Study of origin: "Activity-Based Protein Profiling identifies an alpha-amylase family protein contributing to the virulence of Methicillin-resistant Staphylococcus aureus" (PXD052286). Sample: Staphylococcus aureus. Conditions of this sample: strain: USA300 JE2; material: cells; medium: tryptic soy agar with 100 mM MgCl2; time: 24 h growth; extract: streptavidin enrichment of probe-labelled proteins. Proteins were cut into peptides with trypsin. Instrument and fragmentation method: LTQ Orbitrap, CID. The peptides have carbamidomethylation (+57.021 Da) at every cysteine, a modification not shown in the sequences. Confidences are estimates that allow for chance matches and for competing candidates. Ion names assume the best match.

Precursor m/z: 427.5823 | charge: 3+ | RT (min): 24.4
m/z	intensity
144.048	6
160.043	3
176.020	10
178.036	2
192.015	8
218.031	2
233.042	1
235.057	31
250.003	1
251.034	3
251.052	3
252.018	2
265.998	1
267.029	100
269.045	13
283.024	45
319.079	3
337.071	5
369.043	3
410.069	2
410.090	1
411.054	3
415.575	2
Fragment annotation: nothing assigned
Candidates:
1) HITVSTSGIIPR (uncertain, 60%)
Neutral mass: 1279.725 Da